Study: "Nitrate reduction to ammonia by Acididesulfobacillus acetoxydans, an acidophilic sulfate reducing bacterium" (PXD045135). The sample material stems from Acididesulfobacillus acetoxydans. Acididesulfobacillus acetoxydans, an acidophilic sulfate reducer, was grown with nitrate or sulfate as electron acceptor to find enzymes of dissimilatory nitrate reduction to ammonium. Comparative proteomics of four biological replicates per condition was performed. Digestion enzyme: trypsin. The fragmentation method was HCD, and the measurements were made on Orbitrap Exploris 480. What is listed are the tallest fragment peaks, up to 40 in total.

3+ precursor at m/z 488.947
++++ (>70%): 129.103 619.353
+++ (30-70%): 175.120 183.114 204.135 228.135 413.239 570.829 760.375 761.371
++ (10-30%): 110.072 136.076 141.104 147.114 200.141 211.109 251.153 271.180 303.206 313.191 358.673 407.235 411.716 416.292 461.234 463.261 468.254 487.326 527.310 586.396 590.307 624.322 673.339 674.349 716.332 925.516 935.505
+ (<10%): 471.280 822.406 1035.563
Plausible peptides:
* LNPSKSDHVAIVGK - confident, 99%
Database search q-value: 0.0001
Source protein: Hydantoinase/oxoprolinase (DEACI_2604, A0A8S0VXI1)
Position in protein: 130-143
Observed mass: 1463.819 Da
Residues whose order the peaks leave open: L1-N2, S6-H8
What each peak is: 110.072 = immonium H | 129.103 = y(1)-H2O | 147.114 = y(1) | 200.141 = a(2) | 204.135 = y(2) | 211.109 = b(2)-NH3 | 228.135 = b(2) | 303.206 = y(3) | 313.191 = internal PSK | 413.239 = y(12)^3 | 416.292 = y(4) | 463.261 = y(9)^2 | 487.326 = y(5) | 527.310 = y(10)^2 | 570.829 = y(11)^2 | 586.396 = y(6) | 619.353 = y(12)^2 | 925.516 = y(9)